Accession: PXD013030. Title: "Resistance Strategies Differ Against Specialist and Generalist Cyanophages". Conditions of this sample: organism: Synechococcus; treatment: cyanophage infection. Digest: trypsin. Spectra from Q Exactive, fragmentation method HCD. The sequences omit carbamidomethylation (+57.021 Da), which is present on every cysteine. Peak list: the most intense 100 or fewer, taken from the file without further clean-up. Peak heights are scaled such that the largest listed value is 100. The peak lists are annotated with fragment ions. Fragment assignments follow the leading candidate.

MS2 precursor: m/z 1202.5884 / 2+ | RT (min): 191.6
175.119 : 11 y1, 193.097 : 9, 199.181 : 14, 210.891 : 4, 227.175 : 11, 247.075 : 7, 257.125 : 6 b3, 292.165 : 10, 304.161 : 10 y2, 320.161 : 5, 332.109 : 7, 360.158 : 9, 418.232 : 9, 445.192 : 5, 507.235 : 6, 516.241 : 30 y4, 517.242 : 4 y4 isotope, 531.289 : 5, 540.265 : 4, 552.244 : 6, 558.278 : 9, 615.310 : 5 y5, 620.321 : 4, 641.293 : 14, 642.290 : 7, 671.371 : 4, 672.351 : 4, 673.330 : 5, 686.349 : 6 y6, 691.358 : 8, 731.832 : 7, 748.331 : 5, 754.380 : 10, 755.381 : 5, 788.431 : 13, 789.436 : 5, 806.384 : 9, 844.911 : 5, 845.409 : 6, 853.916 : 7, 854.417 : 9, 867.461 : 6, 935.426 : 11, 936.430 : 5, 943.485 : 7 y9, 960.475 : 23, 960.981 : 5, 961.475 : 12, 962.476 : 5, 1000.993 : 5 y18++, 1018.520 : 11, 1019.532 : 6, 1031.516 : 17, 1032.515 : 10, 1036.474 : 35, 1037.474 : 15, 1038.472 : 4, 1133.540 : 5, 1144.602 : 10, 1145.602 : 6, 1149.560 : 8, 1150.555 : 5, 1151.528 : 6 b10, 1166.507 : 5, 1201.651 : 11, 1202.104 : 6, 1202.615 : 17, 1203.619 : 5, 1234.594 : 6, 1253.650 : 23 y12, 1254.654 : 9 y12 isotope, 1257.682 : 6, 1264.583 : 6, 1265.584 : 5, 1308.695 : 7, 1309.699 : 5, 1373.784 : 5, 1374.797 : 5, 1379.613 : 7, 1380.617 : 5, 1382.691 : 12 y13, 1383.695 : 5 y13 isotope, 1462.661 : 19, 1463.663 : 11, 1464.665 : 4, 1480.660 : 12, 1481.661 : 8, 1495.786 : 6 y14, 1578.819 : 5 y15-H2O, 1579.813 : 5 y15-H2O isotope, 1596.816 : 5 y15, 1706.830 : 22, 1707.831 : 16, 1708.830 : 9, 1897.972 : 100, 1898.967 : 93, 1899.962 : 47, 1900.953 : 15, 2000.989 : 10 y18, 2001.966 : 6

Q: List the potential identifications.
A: AANFPFCTIEPNVGTVAVPDER, 99%